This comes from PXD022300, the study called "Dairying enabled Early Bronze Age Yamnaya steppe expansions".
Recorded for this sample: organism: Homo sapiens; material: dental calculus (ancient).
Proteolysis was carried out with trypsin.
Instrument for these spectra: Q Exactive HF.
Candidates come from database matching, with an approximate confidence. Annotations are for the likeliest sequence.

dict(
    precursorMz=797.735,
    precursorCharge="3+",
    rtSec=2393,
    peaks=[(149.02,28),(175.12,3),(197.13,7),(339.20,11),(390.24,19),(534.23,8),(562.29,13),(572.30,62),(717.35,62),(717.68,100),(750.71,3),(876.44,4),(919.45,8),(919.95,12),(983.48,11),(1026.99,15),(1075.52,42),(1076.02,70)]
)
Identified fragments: 175.12 -> y1 +R, 390.24 -> y3 +KS, 562.29 -> y5 +GD, 919.45 -> y17++, 983.48 -> y19++ +GA, 1026.99 -> y20++ +S, 1075.52 -> y21++ +P, 717.35 -> y21+++, 339.20 -> b4, 717.68 -> y21+++ iso1, 919.95 -> y17++ iso1, 1076.02 -> y21++ iso1
Leading candidate: AAVPSGASTGAFEAVELRDGDKSR
Conf.: 90%
Close rivals: none
Modifications: none | Intensity explained: 77% | Cleavages seen: 7 of 23 | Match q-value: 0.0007 | Neutral mass: 2390.183 Da | Residues the ladder does not order: A1-V3, G6-A7, S8-D19, G20-D21, K22-S23